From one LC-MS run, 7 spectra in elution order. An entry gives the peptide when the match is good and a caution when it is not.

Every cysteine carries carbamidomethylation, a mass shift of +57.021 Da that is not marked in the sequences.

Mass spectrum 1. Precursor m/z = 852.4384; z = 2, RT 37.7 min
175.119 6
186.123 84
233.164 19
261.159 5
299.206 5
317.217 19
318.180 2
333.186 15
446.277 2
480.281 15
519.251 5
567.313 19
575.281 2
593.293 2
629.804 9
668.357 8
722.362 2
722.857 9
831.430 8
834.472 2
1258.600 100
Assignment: FLGKPNTDQAIADSAR (0.90)
Molecular formula: C73H118N22O25; Theoretical neutral mass: 1702.8638 Da
Ion assignments:
y12 1258.600
int. GK 186.123
a2 233.164
y3 333.186
y12++ 629.804
y8 831.430
y1 175.119
b2 261.159
y5 519.251
int. LGK 299.206
y14++ 722.362
b4 446.277
b3 318.180

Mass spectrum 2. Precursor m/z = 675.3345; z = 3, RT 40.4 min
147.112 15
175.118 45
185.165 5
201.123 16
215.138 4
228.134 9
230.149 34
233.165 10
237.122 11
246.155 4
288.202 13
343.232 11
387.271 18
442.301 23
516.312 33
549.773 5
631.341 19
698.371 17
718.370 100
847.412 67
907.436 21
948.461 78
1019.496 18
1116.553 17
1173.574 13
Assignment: TKIVCTM(+15.99)GPATESDEVLR as its M+1 isotope (0.99)
Molecular formula: C83H143N23O31S2; Theoretical neutral mass: 2021.9762 Da
Ion assignments:
y6 718.370
y8 948.461
y7 847.412
y1 175.118
b2 230.149
y4 516.312
b4 442.301
b8 907.436
y5 631.341
y9 1019.496
y3 387.271
y10 1116.553
y11 1173.574
y2 288.202
b3 343.232
y10-H2O++ 549.773

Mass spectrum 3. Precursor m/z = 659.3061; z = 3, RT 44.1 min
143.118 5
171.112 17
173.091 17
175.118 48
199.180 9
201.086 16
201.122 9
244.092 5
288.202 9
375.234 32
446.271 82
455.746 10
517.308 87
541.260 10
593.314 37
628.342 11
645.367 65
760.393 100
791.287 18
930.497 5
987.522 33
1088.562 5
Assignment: AEN(+0.98)EIAGAPTGGM(+15.99)DQAASLR (0.85) or other (0.15)
Molecular formula: C79H130N24O33S; Theoretical neutral mass: 1974.8953 Da
Ion assignments:
y7 760.393
y5 517.308
y4 446.271
y6 645.367
y1 175.118
y3 375.234
a2 173.091
b2 201.086
y6-NH3 628.342
int. SL 201.122
y2 288.202
int. DQ 244.092

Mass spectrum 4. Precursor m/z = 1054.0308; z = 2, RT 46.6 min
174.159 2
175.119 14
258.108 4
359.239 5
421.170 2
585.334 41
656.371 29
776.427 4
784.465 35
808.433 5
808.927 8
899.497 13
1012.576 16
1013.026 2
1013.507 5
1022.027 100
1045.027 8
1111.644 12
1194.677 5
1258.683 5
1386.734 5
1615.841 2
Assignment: YGQ(+0.98)AATQQM(+15.99)VLDKAPEIAR (0.65) or YGQAATQQM(+15.99)VLDKAPEIAR as its M+1 isotope (0.15) or other (0.20)
Ion assignments for the first candidate:
parent-CH4SO++ 1022.027
y5 585.334
y7 784.465
y6 656.371
y9 1012.576
y1 175.119
y8 899.497
y10 1111.644
parent-H2O++ 1045.027
y11 1258.683
y11-CH4SO 1194.677
y14++ 808.433
y12 1386.734
y3 359.239
y14-CH4SO++ 776.427
int. GQ(+0.98)A 258.108
b4 421.170
y14 1615.841

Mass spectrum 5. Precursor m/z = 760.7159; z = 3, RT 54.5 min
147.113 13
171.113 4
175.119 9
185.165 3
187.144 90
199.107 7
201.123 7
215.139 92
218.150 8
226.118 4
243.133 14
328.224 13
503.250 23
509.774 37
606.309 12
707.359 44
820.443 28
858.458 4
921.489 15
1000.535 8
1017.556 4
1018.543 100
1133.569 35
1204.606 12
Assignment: TLLETTAQM(+15.99)AADPTLTTSAQ(+0.98)AK (0.95)
Molecular formula: C95H162N24O38S; Theoretical neutral mass: 2279.1203 Da
Ion assignments:
y10 1018.543
b2 215.139
a2 187.144
y7 707.359
y10++ 509.774
y11 1133.569
y8 820.443
y9 921.489
int. LE 243.133
b3 328.224
y1 147.113
y12 1204.606
y6 606.309
y2 218.150
y10-H2O 1000.535
y2-NH3 201.123
int. PT 199.107
b8 858.458
int. PT-CO 171.113

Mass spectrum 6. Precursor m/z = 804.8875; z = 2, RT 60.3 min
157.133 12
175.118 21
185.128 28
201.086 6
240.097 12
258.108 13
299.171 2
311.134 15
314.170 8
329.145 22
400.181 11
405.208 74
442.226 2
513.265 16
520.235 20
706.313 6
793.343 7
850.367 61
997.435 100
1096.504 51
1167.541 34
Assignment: LAEQAVFGSWN(+0.98)TER (0.99)
Molecular formula: C71H105N19O24; Theoretical neutral mass: 1607.7580 Da
Ion assignments:
y8 997.435
y3 405.208
y7 850.367
y9 1096.504
y10 1167.541
b2 185.128
int. AEQ 329.145
y1 175.118
y4 520.235
b5 513.265
int. AEQ-H2O 311.134
int. EQ 258.108
int. EQ-H2O 240.097
a2 157.133
int. AEQA 400.181
b3 314.170
y6 793.343
y5 706.313
int. AE 201.086
b4 442.226
int. QAV 299.171

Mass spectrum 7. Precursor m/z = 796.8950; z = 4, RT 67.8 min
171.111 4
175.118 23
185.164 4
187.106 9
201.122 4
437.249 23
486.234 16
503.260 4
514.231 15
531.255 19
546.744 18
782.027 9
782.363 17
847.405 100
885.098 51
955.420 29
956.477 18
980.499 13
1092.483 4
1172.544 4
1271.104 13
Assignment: LGM(+15.99)NVIPVPFRDAYAFGGGLHCATADVYR as its M+1 isotope (0.90)
Molecular formula: C143H215N39O40S2; Theoretical neutral mass: 3182.5430 Da
Ion assignments:
y23+++ 847.405
y24+++ 885.098
y8 955.420
y3 437.249
y1 175.118
b5 531.255
y9++ 546.744
y21+++ iso1 782.363
b5-NH3 514.231
y21+++ 782.027
y9 1092.483
a5 503.260
b2 171.111
y21++ 1172.544

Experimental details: Ancient human dental calculus from Bronze and Iron Age burials was analysed by shotgun proteomics to detect dietary (dairy) proteins and their animal sources over time. Samples span the Early Bronze Age to the Late Iron Age, and some individuals were extracted twice with different protocols. Sample details: organism: Homo sapiens; material: dental calculus (ancient). Protease: trypsin. The mass spectrometer used for acquisition was Q Exactive HF.